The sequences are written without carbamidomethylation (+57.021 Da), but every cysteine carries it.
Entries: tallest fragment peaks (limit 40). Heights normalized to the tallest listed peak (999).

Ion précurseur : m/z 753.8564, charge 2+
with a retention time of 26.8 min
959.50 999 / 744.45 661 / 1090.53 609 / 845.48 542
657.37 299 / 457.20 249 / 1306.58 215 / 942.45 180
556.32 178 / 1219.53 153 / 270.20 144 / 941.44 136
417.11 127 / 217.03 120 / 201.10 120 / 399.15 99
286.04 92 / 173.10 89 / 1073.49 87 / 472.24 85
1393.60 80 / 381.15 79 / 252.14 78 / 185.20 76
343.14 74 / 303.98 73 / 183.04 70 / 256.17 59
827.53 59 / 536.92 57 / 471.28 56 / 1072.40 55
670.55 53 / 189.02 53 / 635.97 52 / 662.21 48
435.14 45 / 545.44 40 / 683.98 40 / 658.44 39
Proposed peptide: LSSEMNTSTVNSAR[Label:13C(6)15N(4)]
Match probability: 99%
Modifications: a heavy SILAC label on R14
Formula: C52[13C]6H101N15[15N]4O25S
Monoisotopic mass: 1505.7019 Da
Share of listed intensity explained: 87%
From protein: Lamin-B1 (LMNB1, P20700)
Species: Homo sapiens
Interpreted peaks:
959.50 999 "y9" / 744.45 661 "y7" / 1090.53 609 "y10" / 845.48 542 "y8"
657.37 299 "y6" / 457.20 249 "y4" / 1306.58 215 "y12" / 942.45 180 "y9-17"
556.32 178 "y5" / 1219.53 153 "y11" / 270.20 144 "b3-18" / 941.44 136 "y9-18"
417.11 127 "b4" / 217.03 120 "unassigned" / 201.10 120 "b2" / 399.15 99 "b4-18"
286.04 92 "unassigned" / 173.10 89 "a2" / 1073.49 87 "y10-17" / 472.24 85 "unassigned"
1393.60 80 "y13" / 381.15 79 "unassigned" / 252.14 78 "unassigned" / 185.20 76 "y1"
343.14 74 "y3" / 303.98 73 "unassigned" / 183.04 70 "b2-18" / 256.17 59 "y2"
827.53 59 "y8-18" / 536.92 57 "y10-18^2+" / 471.28 56 "y9-18^2+" / 1072.40 55 "y10-18"
670.55 53 "unassigned" / 189.02 53 "unassigned" / 635.97 52 "unassigned" / 662.21 48 "b6"
435.14 45 "unassigned" / 545.44 40 "unassigned" / 683.98 40 "unassigned" / 658.44 39 "y6 isotope"

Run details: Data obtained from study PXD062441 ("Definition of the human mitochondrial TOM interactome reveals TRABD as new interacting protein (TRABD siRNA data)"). Sample source (organism): Homo sapiens. Sample details: strain: HEK293 Flp-In T-REx; material: whole cell lysate; medium: SILAC DMEM high glucose with 10% dialyzed FBS; time: 72 h after siRNA transfection; silac mix: TRABD siRNA versus non-targeting siRNA. Peptides were generated by digestion with trypsin. Data were collected with HCD fragmentation on Orbitrap Ascend. Expect fragment mass errors of up to 0.5 m/z.